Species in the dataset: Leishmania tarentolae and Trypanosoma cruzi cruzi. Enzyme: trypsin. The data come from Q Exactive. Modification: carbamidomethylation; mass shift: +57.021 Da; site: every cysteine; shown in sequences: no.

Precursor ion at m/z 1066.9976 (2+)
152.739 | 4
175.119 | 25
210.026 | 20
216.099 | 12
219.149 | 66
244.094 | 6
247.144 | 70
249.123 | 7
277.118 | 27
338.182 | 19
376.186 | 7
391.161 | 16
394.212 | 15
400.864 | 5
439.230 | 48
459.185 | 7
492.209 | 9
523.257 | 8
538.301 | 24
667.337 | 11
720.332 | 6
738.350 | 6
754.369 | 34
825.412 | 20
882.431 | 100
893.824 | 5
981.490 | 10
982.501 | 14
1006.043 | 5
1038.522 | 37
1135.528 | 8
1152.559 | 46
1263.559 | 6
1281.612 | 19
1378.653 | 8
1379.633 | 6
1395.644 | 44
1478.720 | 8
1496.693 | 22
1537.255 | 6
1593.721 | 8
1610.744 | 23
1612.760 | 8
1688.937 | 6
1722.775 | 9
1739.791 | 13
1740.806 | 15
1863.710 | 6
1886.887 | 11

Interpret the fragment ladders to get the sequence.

The uncharged mass of the precursor at m/z 1066.9976 (2+) is 2131.981 Da.

For the y series, read from the C-terminus and start from water plus a proton (19.018):
y1 175.119: +156.101 = R
y2 338.182: +163.063 = Y
y3 439.230: +101.048 = T
y4 538.301: +99.071 = V
y5 667.337: +129.036 = E
y6 754.369: +87.032 = S
y7 825.412: +71.043 = A
y8 882.431: +57.019 = G
y9 981.490: +99.059 = V
y10 1038.522: +57.032 = G
y11 1152.559: +114.037 = N
y12 1281.612: +129.053 = E
y13 1395.644: +114.032 = N
y14 1496.693: +101.049 = T
y15 1610.744: +114.051 = N
y16 1739.791: +129.047 = E
Going from the last y ion to the whole peptide (MH+): 393.20 = an unassigned stretch

The b series goes from the N-terminus, and its starting value is a proton (1.007):
b2 247.144: +246.137 = possibly F + V
b3 394.212: +147.068 = F
b4 523.257: +129.045 = E
b6 738.350: +215.093 = possibly N + T, or Q + S
b? 1379.633: +641.283 = an unassigned stretch

Result: [246.137 Da]FENTNENGVGASEVTYR, incomplete where a mass is shown.

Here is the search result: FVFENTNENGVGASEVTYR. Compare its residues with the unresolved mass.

FV weighs 246.137, for the gap of 246.137.
Its calculated mass is 2131.981 Da, and the precursor gives 2131.981.

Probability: 0.99
Matched peaks: 175.12 = y1, 216.10 = int NT, 219.15 = a2, 244.09 = int EN, 247.14 = b2, 249.12 = int FE-CO, 277.12 = int FE, 338.18 = y2, 376.19 = int VFE, 391.16 = int FEN, 394.21 = b3, 439.23 = y3, 459.19 = int ENTN, 492.21 = int FENT, 523.26 = b4, 538.30 = y4, 667.34 = y5, 720.33 = b6-H2O, 738.35 = b6, 754.37 = y6, 825.41 = y7, 882.43 = y8, 981.49 = y9, 1038.52 = y10, 1135.53 = y11-NH3, 1152.56 = y11, 1281.61 = y12, 1379.63 = b13, 1395.64 = y13, 1496.69 = y14, 1593.72 = y15-NH3, 1610.74 = y15, 1722.78 = y16-NH3, 1739.79 = y16, 1740.81 = y16 13C, 1886.89 = y17